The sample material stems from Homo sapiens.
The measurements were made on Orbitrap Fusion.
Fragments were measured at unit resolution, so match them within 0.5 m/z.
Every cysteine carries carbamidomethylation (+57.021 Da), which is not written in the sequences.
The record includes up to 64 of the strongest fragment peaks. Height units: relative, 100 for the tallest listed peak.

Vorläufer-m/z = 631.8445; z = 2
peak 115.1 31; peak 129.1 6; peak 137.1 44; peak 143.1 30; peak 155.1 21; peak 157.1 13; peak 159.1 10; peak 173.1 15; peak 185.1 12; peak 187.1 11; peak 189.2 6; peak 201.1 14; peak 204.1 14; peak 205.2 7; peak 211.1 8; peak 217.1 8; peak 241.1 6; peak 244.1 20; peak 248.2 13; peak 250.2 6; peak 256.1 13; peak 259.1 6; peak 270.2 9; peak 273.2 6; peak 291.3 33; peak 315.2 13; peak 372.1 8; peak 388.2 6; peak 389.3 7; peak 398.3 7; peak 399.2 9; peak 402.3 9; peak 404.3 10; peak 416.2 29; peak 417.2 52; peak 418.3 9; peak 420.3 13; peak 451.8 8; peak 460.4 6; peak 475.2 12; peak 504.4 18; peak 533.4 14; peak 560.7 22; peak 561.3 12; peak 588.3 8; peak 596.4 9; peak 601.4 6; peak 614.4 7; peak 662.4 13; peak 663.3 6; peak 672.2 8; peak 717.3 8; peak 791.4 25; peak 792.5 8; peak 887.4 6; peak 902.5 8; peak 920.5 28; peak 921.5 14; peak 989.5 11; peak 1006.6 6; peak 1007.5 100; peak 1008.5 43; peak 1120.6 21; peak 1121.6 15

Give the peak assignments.
115.1  a2
137.1  y1-H2O
143.1  b2
155.1  y1
256.1  b3
273.2  y2-H2O
291.3  y2
315.2  a4
402.3  y3-H2O
420.3  y3
451.8  y7-H2O++
504.4  y8++
533.4  y4
560.7  y9++
596.4  y10++
601.4  b6
662.4  y5
663.3  y5 iso1
791.4  y6
792.5  y6 iso1
902.5  y7-H2O
920.5  y7
921.5  y7 iso1
989.5  y8-H2O
1007.5  y8
1008.5  y8 iso1
1120.6  y9
1121.6  y9 iso1

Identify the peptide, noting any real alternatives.
AALSEEELEK(+8.01)K(+8.01) - confident

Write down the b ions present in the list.
b2, b3 and b6.